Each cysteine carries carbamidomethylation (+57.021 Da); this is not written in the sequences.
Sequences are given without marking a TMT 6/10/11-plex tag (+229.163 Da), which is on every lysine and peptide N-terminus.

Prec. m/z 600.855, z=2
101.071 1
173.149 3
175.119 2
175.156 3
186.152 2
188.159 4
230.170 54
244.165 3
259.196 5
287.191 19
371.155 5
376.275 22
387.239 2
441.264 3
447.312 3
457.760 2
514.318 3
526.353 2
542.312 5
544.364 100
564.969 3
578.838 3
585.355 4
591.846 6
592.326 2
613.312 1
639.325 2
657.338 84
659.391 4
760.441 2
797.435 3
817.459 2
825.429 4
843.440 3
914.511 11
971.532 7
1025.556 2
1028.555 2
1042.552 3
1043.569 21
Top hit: GPGTDPAK (prob. 99%)
Mods: only the fixed ones
Chemical formula: C47[13C]8H91N11[15N]2O16
Explained intensity: 82%
Precursor neutral mass: 1199.695 Da
Cleavage: one end was not made by the enzyme
Residues the ladder does not order: none
Identified fragments: y(1) (376.275), y(2) (447.312), y(3) (544.364), y(4) (659.391), y(5) (760.441), y(6) (817.459), y(7) (914.511), y(7)^2+ (457.760), b(1) (287.191), b(3) (441.264), b(4) (542.312), b(5) (657.338), b(7) (825.429), y(3)-H2O (526.353), b(5)-H2O (639.325), a(1) (259.196), a(4) (514.318), a(7) (797.435), parent-H2O^2+ (591.846), PGTD internal (371.155), whole tag (230.170)

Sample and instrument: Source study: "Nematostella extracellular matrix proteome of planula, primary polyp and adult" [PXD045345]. Organism(s): Nematostella vectensis. Sample conditions: material: decellularized mesoglea (extracellular matrix). Digested with trypsin. The mass spectrometer was Q Exactive.